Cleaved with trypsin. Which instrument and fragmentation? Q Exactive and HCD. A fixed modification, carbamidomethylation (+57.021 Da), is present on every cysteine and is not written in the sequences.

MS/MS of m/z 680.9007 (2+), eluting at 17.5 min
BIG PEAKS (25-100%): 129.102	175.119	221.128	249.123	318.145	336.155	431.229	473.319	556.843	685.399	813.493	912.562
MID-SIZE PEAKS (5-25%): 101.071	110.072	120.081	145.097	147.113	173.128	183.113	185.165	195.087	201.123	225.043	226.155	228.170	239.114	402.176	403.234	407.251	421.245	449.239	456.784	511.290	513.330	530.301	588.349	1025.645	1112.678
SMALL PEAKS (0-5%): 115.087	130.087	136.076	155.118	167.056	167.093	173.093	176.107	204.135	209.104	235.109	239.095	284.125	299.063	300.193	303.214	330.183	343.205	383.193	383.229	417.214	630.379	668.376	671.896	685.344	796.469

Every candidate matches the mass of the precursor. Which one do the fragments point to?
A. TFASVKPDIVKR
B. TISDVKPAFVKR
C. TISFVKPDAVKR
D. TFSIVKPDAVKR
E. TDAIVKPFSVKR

The peptide is TFSIVKPDAVKR (D). b and y ions matched to peaks: 6 for A, 3 for B, 12 for C, 18 for D and 3 for E.

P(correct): 0.99
Assigned peaks:
120.081  immonium F
173.128  internal-SI-CO
175.119  y1
183.113  internal-SI-H2O
201.123  internal-SI
221.128  a2
226.155  internal-KP
228.170  internal-VK
235.109  internal-FS
249.123  b2
284.125  internal-PDA
300.193  internal-SIV
303.214  y2
318.145  b3-H2O
336.155  b3
343.205  y6^2
383.193  internal-PDAV
407.251  y7^2
421.245  a4
431.229  b4-H2O
449.239  b4
456.784  y8^2
473.319  y4
511.290  internal-PDAVK
513.330  y9^2
530.301  b5-H2O
556.843  y10^2
588.349  y5
630.379  y11^2
668.376  y6-NH3
671.896  precursor-H2O^2
685.399  y6
796.469  y7-NH3
813.493  y7
912.562  y8
1025.645  y9
1112.678  y10